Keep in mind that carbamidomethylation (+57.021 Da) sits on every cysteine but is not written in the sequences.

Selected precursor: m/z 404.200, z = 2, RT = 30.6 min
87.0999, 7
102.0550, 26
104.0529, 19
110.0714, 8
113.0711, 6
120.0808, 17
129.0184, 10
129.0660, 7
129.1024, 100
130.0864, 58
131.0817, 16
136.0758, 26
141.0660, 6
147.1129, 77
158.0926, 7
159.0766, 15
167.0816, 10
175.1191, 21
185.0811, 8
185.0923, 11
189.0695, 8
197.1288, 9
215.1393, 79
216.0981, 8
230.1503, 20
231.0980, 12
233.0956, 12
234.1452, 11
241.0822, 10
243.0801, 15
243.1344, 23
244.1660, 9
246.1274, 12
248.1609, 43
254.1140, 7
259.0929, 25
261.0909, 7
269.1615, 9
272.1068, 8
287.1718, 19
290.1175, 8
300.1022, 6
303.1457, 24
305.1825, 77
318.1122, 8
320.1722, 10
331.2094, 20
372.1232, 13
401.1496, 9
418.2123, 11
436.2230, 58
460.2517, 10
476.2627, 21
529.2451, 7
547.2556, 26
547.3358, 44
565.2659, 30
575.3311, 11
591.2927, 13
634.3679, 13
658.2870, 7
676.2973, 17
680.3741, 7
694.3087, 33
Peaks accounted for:
ion	m/z
y1	147.1129
y2	248.1609
y3	305.1825
y4	436.2230
y5	565.2659
y6	694.3087
b2	243.1344
y1-H2O	129.1024
y1-NH3	130.0864
y2-H2O	230.1503
y3-H2O	287.1718
y4-H2O	418.2123
y5-H2O	547.2556
y6-H2O	676.2973
a2	215.1393
internal GT-CO	131.0817
internal GT-H2O	141.0660
internal GT	159.0766
internal MG	189.0695
internal EE-CO	231.0980
internal EM-CO	233.0956
internal EE-H2O	241.0822
internal EM-H2O	243.0801
internal EE	259.0929
internal EM	261.0909
internal MGT-H2O	272.1068
internal MGT	290.1175
internal EMG-H2O	300.1022
internal EMG	318.1122
E immonium	102.0550
M immonium	104.0529
Best hit: LEEMGTK
Conf.: 99%
Mods: none; Elemental formula: C33H58N8O13S; Calculated mass: 806.3844 Da; Intensity explained: 68%; Backbone bonds with an ion: 6 of 6; Protein match: UDP-N-acetylglucosamine 1-carboxyvinyltransferase (murA, Q8RIQ1); Residues: 269-275; Neutral mass: 806.385 Da; Order not fixed by the main ion series: none

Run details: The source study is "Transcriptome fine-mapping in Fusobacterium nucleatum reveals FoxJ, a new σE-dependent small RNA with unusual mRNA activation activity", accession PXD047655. Source organism: Fusobacterium nucleatum subsp. nucleatum ATCC 23726. Conditions of this sample: strain: ATCC 23726; material: cells; genome: NZ_CP028109.1. Digestion protease: trypsin. The mass spectrometer used was Orbitrap Fusion, with HCD as the fragmentation method.